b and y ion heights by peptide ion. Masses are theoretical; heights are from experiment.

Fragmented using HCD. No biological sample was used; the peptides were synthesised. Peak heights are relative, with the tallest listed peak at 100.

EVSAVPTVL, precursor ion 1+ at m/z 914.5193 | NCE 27
229.1183 5 b2
231.1703 9 y2
387.1874 33 b4
429.2708 100 y4
486.2558 16 b5
684.3563 5 b7

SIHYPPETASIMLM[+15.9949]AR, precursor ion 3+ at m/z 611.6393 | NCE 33
175.1190 10 y1
201.1234 9 b2
246.1561 8 y2
253.6414 1 y4(2+)
299.6528 5 b5(2+)
319.1617 6 y5(2+)
338.1823 30 b3
348.1792 10 b6(2+)
375.7037 4 y6(2+)
393.1915 18 y3
412.7005 4 b7(2+)
419.2197 5 y7(2+)
463.2243 12 b8(2+)
498.7429 6 b9(2+)
501.2456 33 b4
506.2755 56 y4
542.2589 5 b10(2+)
598.2984 13 b5
637.3160 100 y5
666.8361 3 y12(2+)
748.3678 1 y13(2+)
750.4001 24 y6
824.3937 18 b7
837.4321 46 y7
908.4692 11 y8
925.4414 8 b8
996.4785 5 b9
1009.5169 5 y9
1083.5105 9 b10
1196.5946 2 b11

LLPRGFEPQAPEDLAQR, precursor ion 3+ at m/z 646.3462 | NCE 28
175.1190 8 y1
227.1754 18 b2
374.2146 5 y3
414.7141 82 y7(2+)
450.2327 14 y8(2+)
487.2987 6 y4
519.7902 17 b9(2+)
555.3087 21 b10(2+)
562.7884 17 y10(2+)
602.3256 15 y5
627.3097 6 y11(2+)
731.3682 13 y6
813.4617 36 b7
828.4210 100 y7
855.9315 54 y15(2+)
899.4581 24 y8
1038.5731 11 b9
1109.6102 26 b10

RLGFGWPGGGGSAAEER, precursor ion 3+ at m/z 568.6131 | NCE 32
175.1190 12 y1
266.1555 1 b5(2+)
270.1924 1 b2
288.1428 1 y5(2+)
304.1616 17 y2
327.2139 2 b3
331.6588 1 y6(2+)
359.1952 8 b6(2+)
407.7216 1 b7(2+)
417.1910 1 y9(2+)
433.2041 7 y3
436.2323 1 b8(2+)
445.7018 1 y10(2+)
464.7430 1 b9(2+)
474.2823 8 b4
493.2538 1 b10(2+)
494.2281 93 y11(2+)
504.2412 23 y4
521.7645 1 b11(2+)
531.3038 54 b5
565.2805 1 b12(2+)
575.2784 18 y5
587.2678 1 y12(2+)
662.3104 11 y6
717.3831 100 b6
719.3318 12 y7
776.3533 15 y8
833.3748 34 y9
871.4573 7 b8
890.3962 62 y10
928.4788 3 b9
985.5002 2 b10
987.4490 22 y11
1042.5217 1 b11
1129.5537 1 b12

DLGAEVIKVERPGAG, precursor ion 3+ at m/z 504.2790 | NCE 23
229.1183 10 b2
286.1397 1 b3
301.1506 1 y4
357.1768 2 b4
407.2325 1 y8(2+)
457.2518 1 y5
463.7745 1 y9(2+)
486.2195 1 b5
513.3087 2 y10(2+)
577.8300 4 y11(2+)
585.2878 1 b6
586.2944 1 y6
613.3486 5 y12(2+)
641.8593 100 y13(2+)
685.3628 1 y7
698.4014 1 y14(2+)
813.4577 1 y8
826.4669 1 b8
926.5418 1 y9

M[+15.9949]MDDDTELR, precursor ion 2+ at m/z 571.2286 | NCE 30
175.1190 12 y1
279.0832 13 b2
288.2030 21 y2
394.1101 5 b3
417.2456 6 y3
509.1371 2 b4
518.2933 22 y4
633.3203 21 y5
748.3472 39 y6
863.3741 100 y7
994.4146 19 y8